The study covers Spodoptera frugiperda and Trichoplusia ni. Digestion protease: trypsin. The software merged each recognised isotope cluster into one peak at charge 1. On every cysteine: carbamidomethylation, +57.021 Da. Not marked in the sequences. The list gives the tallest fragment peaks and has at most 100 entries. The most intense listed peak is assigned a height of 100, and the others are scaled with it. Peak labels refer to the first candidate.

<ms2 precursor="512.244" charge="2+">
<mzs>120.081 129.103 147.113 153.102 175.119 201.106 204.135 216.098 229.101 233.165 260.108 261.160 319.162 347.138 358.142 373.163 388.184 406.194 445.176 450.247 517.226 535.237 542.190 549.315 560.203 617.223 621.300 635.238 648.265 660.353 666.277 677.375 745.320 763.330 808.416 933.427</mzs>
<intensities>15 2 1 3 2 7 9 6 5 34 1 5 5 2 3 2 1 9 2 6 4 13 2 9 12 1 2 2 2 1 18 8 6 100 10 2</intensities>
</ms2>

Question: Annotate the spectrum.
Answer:
- imm F, 120.08
- y1-18, 129.10
- y1, 147.11
- internal PM-28, 201.11
- y2, 204.14
- internal PM, 229.10
- a2, 233.17
- b2, 261.16
- y3, 319.16
- internal PME, 358.14
- y7-18^2, 373.16
- y4-18, 388.18
- y4, 406.19
- internal PMES, 445.18
- y5-18, 517.23
- y5, 535.24
- internal PMESN[Deamidated], 560.20
- internal PMESN[Deamidated]G, 617.22
- y6-18, 648.27
- y6, 666.28
- y7-18, 745.32
- y7, 763.33

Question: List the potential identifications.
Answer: FIPMESN[Deamidated]GK
Confidence: near certain, 99%
Other contenders: none

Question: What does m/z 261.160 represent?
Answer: m/z 261.160 represents b2, namely the first 2 residues (FI), charge 1+.

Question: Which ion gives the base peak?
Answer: Peak m/z 763.330 -> y7: the last 7 residues (PMESNGK), charge 1+.

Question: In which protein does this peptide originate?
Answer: E3 ubiquitin-protein ligase (SFRICE_022351, A0A2H1VSI0, Spodoptera frugiperda), residues 158 to 166; number of other genes with the same peptide: 2.

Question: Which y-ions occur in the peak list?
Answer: y1, y2, y3, y4, y5, y6 and y7.